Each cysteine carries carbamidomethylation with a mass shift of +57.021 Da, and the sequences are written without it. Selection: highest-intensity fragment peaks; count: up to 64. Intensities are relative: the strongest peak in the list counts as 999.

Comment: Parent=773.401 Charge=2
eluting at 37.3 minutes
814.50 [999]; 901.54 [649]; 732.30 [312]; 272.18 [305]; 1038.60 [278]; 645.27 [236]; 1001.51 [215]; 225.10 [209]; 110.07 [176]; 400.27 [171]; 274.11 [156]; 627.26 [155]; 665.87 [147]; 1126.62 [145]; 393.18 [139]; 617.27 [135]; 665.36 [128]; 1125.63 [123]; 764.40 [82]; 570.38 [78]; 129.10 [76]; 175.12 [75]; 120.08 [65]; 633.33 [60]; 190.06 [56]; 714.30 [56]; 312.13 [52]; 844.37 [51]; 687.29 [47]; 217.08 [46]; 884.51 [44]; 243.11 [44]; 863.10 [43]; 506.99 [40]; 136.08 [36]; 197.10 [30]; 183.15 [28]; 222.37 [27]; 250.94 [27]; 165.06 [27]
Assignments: 110.07 -> Imm-H, 120.08 -> Imm-F, 175.12 -> y1, 197.10 -> int. SH-CO, 217.08 -> b2, 225.10 -> int. SH, 272.18 -> y2, 274.11 -> b3, 312.13 -> int. SHS, 400.27 -> y3, 570.38 -> y5, 617.27 -> a6, 627.26 -> b6-H2O, 645.27 -> b6, 665.36 -> y12++, 665.87 -> y12++ isotope, 714.30 -> b7-H2O, 732.30 -> b7, 764.40 -> prec-H2O++, 814.50 -> y7, 884.51 -> y8-NH3, 901.54 -> y8, 1038.60 -> y9, 1125.63 -> y10, 1126.62 -> y10 isotope
Possible identities:
- TDGFSHSPFGLKPR (very strong)
Elemental formula: C70H104N20O20
Bonds covered: 10 of 13
Protein match: Leucine-rich repeat and calponin homology domain-containing protein 2 (LRCH2, Q5VUJ6)
Organism: Homo sapiens

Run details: The sample comes from Homo sapiens. Digestion enzyme: trypsin. Fragmentation type: HCD.